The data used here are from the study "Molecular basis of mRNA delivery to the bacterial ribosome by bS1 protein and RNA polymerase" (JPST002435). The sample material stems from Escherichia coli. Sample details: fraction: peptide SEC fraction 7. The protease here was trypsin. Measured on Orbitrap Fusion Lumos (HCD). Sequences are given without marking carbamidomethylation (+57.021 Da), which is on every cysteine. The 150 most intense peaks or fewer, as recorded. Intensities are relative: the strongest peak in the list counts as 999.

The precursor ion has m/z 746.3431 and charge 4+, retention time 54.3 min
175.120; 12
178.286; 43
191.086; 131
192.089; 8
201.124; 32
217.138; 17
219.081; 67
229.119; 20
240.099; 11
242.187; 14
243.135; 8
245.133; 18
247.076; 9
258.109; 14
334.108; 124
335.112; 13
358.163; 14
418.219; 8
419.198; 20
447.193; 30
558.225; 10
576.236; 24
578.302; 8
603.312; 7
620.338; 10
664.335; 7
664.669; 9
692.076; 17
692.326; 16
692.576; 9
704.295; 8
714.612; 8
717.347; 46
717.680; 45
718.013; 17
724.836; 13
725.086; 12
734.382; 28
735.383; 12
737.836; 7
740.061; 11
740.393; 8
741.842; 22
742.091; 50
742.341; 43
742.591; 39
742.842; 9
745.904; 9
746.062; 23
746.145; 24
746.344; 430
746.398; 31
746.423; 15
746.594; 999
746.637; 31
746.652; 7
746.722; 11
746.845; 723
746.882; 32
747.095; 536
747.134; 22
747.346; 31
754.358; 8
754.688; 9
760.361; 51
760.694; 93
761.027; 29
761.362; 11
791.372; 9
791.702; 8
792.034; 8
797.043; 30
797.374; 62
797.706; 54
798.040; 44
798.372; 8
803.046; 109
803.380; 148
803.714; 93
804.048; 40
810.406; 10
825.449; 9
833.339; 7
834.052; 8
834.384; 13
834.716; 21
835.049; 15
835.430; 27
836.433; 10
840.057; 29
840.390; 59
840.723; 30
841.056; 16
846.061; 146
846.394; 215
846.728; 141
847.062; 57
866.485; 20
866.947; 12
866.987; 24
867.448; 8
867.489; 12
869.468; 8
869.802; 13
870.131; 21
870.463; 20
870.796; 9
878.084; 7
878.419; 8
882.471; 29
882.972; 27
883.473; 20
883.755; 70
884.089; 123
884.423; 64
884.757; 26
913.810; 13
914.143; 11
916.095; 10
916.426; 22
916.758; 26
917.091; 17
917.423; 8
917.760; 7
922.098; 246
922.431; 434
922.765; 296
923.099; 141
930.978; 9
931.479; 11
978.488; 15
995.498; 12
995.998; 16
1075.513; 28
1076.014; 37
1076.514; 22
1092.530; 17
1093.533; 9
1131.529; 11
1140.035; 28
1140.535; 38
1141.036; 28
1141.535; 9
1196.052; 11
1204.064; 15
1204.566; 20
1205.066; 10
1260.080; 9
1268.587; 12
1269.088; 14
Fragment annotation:
parent 4+ M+1: 746.594
y22 3+ M+1: 922.431
parent 4+: 746.344
y22 3+ M+2: 922.765
y22 3+: 922.098
y20 3+ M+1: 846.394
y19 3+ M+1: 803.380
y20 3+: 846.061
y20 3+ M+2: 846.728
y22 3+ M+3: 923.099
a2: 191.086
b3: 334.108
y21 3+ M+1: 884.089
y19 3+: 803.046
y18 3+ M+1: 760.694
y19 3+ M+2: 803.714
y21 3+: 883.755
b2: 219.081
y21 3+ M+2: 884.423
y20 3+ M+3: 847.062
y18 3+: 760.361
parent-NH3 4+: 742.091
y17 3+: 717.347
y17 3+ M+1: 717.680
parent-NH3 4+ M+1: 742.341
y19 3+ M+3: 804.048
parent-NH3 4+ M+2: 742.591
y18 2+ M+1: 1140.535
y17 2+ M+1: 1076.014
internal-DL-CO: 201.124
b4: 447.193
y18 3+ M+2: 761.027
y18 2+: 1140.035
y17 2+: 1075.513
y18 2+ M+2: 1141.036
y6: 734.382
y7: 835.430
y21 3+ M+3: 884.757
b5: 576.236
y17 2+ M+2: 1076.514
parent-H2O 4+: 741.842
y19 2+ M+1: 1204.566
a4: 419.198
internal-DL: 229.119
y17 3+ M+2: 718.013
y9: 1092.530
y16 2+ M+1: 995.998
y8: 978.488
y19 2+: 1204.064
y20 2+ M+1: 1269.088
internal-DLE: 358.163
internal-EQ: 258.109
b3 M+1: 335.112
y16 2+: 995.498
y14 2+: 866.947
y1: 175.120
y20 2+: 1268.587
y6 M+1: 735.383
y18 3+ M+3: 761.362
y15 2+ M+1: 931.479
y18-NH3 2+: 1131.529
internal-EQ-H2O: 240.099
y7 M+1: 836.433
y13 2+: 810.406
y19 2+ M+2: 1205.066
b5-H2O: 558.225
y5: 620.338
y15 2+: 930.978
y20-NH3 2+: 1260.080
parent-NH3 4+ M+3: 742.842
internal-MD: 247.076
y18 2+ M+3: 1141.535
y9 M+1: 1093.533
y14 2+ M+1: 867.448
internal-LE: 243.135
y7 2+: 418.219
b6: 704.295
y14 3+: 578.302
a2 M+1: 192.089
b7: 833.339
y10 2+: 603.312
Possible sequences:
* SMDLEQECEQLREELNE(me)TNSETKR | highly likely, 90%
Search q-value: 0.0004
Protein match: DNA-directed RNA polymerase subunit beta' (rpoC, P0A8T8)
Protein positions: 191-214
Organism: Escherichia coli
Precursor neutral mass: 2981.343 Da